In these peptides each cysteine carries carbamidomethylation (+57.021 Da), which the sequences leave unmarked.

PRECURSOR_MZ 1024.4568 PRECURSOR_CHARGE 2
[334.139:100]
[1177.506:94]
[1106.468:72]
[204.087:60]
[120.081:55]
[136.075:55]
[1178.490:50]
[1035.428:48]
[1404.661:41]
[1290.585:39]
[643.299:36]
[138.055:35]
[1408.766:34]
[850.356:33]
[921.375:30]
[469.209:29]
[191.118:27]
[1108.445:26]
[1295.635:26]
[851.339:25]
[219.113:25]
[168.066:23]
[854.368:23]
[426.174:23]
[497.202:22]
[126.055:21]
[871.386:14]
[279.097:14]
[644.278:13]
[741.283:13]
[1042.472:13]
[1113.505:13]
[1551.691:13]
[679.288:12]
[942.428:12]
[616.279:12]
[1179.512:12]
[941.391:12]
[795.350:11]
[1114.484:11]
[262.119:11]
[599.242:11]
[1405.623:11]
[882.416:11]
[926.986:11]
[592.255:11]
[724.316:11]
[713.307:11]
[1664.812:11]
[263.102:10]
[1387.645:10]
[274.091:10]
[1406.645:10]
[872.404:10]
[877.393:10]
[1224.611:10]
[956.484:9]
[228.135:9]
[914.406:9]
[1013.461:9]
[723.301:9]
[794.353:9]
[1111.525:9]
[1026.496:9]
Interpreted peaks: 592.255 [y5], 679.288 [y6 +S], 850.356 [y8 +GN], 921.375 [y9 +A], 1035.428 [y10 +N], 1106.468 [y11 +A], 1177.506 [y12 +A], 1290.585 [y13 +L], 1551.691 [y15 +FN], 219.113 [b2 +AF], 334.139 [b3 +D], 497.202 [b4 +Y], 644.278 [b5 +F], 871.386 [b7 +NL], 942.428 [b8 +A], 1013.461 [b9 +A], 1042.472 [y11-CH4SO], 1113.505 [y12-CH4SO], 741.283 [b6-NH3], 854.368 [b7-NH3], 191.118 [a2], 469.209 [a4], 616.279 [a5], 228.135 [int NL], 262.119 [int FN], 263.102 [int FD], 279.097 [int DY], 120.081 [immonium F], 136.075 [immonium Y]
Shortlist:
#1 AFDYFNLAANAGNSHAM[+15.9949]AF: 99%
Chemical formula: C92H126N24O28S; Precursor error: +4.7 ppm; Residues the ladder does not order: A1-F2, G12-N13, H15-F19

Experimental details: Sample source (organism): Homo sapiens. Recorded for this sample: material: prostate tissue (FFPE); method: Super-SILAC spike-in, Q Exactive; extract: whole cell protein extract, FASP, SAX fractionated. Fragmentation | HCD.